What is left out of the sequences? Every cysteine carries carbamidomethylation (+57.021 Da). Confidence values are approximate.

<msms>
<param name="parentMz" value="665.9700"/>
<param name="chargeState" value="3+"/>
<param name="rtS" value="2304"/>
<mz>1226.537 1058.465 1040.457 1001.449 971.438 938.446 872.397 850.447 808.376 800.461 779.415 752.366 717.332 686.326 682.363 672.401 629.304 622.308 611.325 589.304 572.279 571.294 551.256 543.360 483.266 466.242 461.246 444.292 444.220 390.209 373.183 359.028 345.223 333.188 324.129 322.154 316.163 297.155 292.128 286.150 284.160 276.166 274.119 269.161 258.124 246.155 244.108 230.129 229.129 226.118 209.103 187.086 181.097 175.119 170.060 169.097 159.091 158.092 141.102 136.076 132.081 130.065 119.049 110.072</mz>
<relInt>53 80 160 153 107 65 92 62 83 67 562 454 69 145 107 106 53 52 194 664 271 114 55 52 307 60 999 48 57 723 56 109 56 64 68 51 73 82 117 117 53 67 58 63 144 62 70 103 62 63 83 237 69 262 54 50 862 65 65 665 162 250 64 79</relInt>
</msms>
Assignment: AWVQHADYSWYQAGSAR 90%
PTMs: none
Monoisotopic mass: 1994.9024 Da
Source protein: Immunoglobulin superfamily member 8 (IGSF8, Q969P0)
Position in protein: 548-564
Organism: Homo sapiens
Ion assignments: y1 175.119, y2 246.155, y3 333.188, y4 390.209, y5 461.246, y6 589.304, y7 752.366, y8 938.446, b2 258.124, b5 622.308, b7 808.376, b8 971.438, b9 1058.465, y1-NH3 158.092, y2-NH3 229.129, y3-NH3 316.163, y4-NH3 373.183, y5-NH3 444.220, y6-H2O 571.294, y6-NH3 572.279, y6-H2O(2+) 286.150, b9-H2O 1040.457, b10-H2O 1226.537, a2 230.129, int. HA 209.103, int. SW 274.119, int. YQ 292.128, int. HAD 324.129, Imm-H 110.072, Imm-Y 136.076, Imm-W 159.091

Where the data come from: Organism: Homo sapiens. The spectra were recorded with HCD fragmentation.